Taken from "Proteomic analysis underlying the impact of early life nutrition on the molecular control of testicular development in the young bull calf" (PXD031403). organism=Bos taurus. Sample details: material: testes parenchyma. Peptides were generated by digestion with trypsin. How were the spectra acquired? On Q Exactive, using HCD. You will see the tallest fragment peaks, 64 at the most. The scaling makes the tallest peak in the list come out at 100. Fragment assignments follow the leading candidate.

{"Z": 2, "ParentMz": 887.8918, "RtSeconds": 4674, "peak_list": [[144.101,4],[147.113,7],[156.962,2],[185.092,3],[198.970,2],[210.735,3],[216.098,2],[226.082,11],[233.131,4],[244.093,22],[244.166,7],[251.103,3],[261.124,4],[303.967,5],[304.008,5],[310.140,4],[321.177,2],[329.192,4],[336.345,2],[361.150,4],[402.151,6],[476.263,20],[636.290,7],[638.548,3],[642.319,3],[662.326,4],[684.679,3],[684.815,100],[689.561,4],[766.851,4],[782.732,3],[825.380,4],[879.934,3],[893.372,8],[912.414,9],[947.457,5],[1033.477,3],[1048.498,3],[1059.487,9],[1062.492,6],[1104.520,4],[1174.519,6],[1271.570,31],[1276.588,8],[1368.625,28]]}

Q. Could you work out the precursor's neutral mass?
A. Result 1773.769 Da; calc: (m/z − 1.00728) × 2.

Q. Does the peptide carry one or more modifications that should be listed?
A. No reportable modification.

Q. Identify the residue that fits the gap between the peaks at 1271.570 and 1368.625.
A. It works out to 97.055, which fits proline (P) (residue mass 97.053).

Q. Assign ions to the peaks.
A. 684.815 y(12)++ | 1271.570 y(11) | 1368.625 y(12) | 244.093 b(2) | 476.263 y(4) | 226.082 b(2)-H2O | 1059.487 y(9) | 912.414 y(8) | 636.290 y(11)++ | 1174.519 y(10) | 310.140 int. PPD | 233.131 int. YP-CO | 662.326 y(6) | 825.380 y(7) | 329.192 y(3) | 261.124 int. YP | 251.103 int. SY | 216.098 a(2)

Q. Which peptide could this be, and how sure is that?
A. ENYPPDFSYADFGPR
Estimated probability: 0.99

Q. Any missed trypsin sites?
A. There are none.

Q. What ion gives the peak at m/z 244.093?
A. The ion b(2) accounts for m/z 244.093: the first 2 residues (EN), charge 1+.

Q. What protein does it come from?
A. Tissue alpha-L-fucosidase (FUCA1, Q2KIM0), residues 98 to 112.